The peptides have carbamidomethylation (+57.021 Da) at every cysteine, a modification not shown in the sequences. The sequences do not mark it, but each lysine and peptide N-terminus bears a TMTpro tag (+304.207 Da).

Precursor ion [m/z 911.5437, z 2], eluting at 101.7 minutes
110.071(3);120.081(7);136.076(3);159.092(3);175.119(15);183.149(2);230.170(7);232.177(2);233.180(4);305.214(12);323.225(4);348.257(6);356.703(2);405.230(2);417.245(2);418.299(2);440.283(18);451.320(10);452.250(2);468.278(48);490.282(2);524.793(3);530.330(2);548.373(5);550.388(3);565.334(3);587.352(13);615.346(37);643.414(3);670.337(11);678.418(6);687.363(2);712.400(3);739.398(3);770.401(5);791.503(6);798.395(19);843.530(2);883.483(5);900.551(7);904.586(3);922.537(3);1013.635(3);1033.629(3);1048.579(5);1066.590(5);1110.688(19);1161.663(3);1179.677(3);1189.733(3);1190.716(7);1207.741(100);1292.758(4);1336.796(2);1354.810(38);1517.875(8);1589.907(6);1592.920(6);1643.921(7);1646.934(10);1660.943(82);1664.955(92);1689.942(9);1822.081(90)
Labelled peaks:
1207.741	y11
1822.081	precursor
468.278	b1
1354.810	y12
615.346	b2
1110.688	y10
440.283	a1
175.119	y1
587.352	a2
305.214	whole tag
900.551	y8
1190.716	y11-NH3
120.081	Imm-F
1066.590	b7
1048.579	b7-H2O
1292.758	b9
1161.663	b8-H2O
712.400	b3
1179.677	b8
643.414	y5
136.076	Imm-Y
1189.733	y11-H2O
922.537	b5
1013.635	y9
565.334	internal-PPLGSI
1336.796	y12-H2O
530.330	y4
843.530	y7
452.250	internal-PPLGS
417.245	y3
Best candidate: YFPPLGSILILER
Chance of being right: 0.99
Close rivals: none close
Modified residues: only the fixed ones
Formula: C82[13C]7H141N17[15N]2O21
Matched intensity: 58%
Cleavages seen: 11 of 12
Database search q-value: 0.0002
Protein: Polynucleotide 5'-hydroxyl-kinase NOL9 (Nol9, A0A8I5YBW7)
Residues the ladder does not order: L11-E12

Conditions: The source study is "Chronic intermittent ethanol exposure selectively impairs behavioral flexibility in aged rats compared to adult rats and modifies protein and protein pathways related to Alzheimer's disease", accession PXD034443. The sample originates from Rattus norvegicus. Sample details: material: hippocampus; time: aged (70 weeks old at start); tmt mix: ethanol gavage and water gavage rats; fraction: 22. The sample was digested using trypsin. Source instrument: Q Exactive HF.